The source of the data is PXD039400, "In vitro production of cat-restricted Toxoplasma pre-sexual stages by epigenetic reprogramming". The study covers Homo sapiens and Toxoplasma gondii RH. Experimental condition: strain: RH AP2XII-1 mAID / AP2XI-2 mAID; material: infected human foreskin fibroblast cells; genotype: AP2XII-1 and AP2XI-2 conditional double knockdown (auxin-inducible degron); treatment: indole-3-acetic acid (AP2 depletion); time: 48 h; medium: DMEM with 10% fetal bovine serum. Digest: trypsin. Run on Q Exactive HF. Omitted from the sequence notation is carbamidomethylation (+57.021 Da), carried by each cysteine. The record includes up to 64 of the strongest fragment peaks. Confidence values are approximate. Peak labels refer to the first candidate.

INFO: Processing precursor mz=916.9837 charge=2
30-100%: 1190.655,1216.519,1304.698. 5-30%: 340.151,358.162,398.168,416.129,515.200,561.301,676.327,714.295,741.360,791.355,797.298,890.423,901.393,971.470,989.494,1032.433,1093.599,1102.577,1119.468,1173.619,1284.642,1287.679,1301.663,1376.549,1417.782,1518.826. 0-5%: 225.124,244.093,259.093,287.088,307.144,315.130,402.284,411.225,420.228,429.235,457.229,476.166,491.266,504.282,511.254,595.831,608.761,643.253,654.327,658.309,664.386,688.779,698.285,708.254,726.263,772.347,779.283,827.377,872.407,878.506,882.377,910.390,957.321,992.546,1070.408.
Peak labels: y3 (402.284); y7 (878.506); y8 (992.546); y9 (1093.599); y10 (1190.655); y10^2+ (595.831); y11 (1304.698); y12 (1417.782); y13 (1518.826); b2 (244.093); b3 (315.130); y10-NH3 (1173.619); y11-NH3 (1287.679); b4-H2O (398.168); b5-H2O (511.254)
Sequence: NEATINPTNTLFDVKR [high]
Chemical formula: C79H129N23O27
Share of listed intensity explained: 42%
Cleavages seen: 9 of 15
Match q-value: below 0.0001
Taxon: Toxoplasma gondii
Observed mass: 1831.953 Da
Probably mixed in: ELDVCPSMCSYALCK [z=2] - y2 (307.144); b3 (358.162); y3 (420.228); b4 (457.229); y4 (491.266); y5 (654.327); y6 (741.360); y7 (901.393); y8 (1032.433); y9 (1119.468); y10 (1216.519); y11 (1376.549)